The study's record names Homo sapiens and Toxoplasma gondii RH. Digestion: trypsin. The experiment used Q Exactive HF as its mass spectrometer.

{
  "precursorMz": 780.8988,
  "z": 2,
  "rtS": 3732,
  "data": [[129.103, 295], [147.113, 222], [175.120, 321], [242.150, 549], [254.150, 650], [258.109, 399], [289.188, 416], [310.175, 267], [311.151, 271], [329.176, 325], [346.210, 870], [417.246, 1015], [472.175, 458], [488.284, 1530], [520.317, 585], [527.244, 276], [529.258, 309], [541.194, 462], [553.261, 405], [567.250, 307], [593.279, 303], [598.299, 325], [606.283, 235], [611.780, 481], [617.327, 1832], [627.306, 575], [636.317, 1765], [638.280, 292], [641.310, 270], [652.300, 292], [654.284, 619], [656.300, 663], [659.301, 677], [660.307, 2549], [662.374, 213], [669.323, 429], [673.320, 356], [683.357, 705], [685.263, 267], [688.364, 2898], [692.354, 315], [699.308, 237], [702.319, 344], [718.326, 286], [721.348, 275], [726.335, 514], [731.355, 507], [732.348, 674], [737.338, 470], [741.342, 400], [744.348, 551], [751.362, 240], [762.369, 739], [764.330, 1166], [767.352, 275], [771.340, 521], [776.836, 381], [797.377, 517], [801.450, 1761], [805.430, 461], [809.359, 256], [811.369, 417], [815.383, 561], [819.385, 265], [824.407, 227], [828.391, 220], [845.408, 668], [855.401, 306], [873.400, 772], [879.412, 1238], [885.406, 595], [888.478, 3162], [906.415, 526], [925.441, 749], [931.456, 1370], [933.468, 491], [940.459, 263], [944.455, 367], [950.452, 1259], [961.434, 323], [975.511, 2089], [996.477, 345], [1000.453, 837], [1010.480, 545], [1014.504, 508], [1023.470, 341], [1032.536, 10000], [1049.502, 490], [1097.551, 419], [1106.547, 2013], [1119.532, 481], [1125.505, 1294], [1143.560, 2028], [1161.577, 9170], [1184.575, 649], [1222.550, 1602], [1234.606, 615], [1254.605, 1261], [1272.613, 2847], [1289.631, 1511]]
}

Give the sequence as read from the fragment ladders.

Precursor m/z 780.8988 at 2+ works out to 1559.783 Da neutral mass.

y ladder as read from the C-terminus, with water plus a proton (19.018) as the base:
y1 147.113: +128.095 = K
y3 289.188: +142.075 = a gap consistent with A + A
y4 346.210: +57.022 = G
y5 417.246: +71.036 = A
y6 488.284: +71.038 = A
y7 617.327: +129.043 = E
y8 688.364: +71.037 = A
y9 801.450: +113.086 = L/I
y10 888.478: +87.028 = S
y11 975.511: +87.033 = S
y12 1032.536: +57.025 = G
y13 1161.577: +129.041 = E
y14 1289.631: +128.054 = Q
Final y -> MH+: 271.16 = an open gap

b series, N-terminal end first, starting from the mass of a proton (1.007):
b? 529.258: +528.251 = an open gap
b? 673.320: +144.062 = perhaps G + S (order unknown)
b? 1272.613: +599.293 = an open gap
The last b ion falls 270.17 short of MH+ minus water, which corresponds to an open gap

These steps get as far as {271.16}QEGSSLAEAAG{142.075}K, leaving the gaps open. I and L are not distinguished.

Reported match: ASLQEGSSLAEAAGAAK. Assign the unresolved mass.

- ASL: calculated 271.153, observed 271.16
- AA: calculated 142.074, observed 142.075
Whole peptide: calculated 1559.779 Da, measured 1559.783.

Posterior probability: 99%
Ion assignments:
147.11	y1
289.19	y3
346.21	y4
417.25	y5
488.28	y6
617.33	y7
688.36	y8
801.45	y9
888.48	y10
975.51	y11
1032.54	y12
1161.58	y13
1289.63	y14
529.26	b5
673.32	b7
1272.61	b14
129.10	y1-H2O
1143.56	y13-H2O
636.32	y14-H2O++
254.15	b3-H2O
1254.61	b14-H2O
242.15	internal LQ
258.11	internal QE
Probably co-isolated: ELPPDQAEYC[Carbamidomethyl]IAR [z=2] - y1 175.12, b7 751.36, y8 1010.48, y9 1125.51, y10 1222.55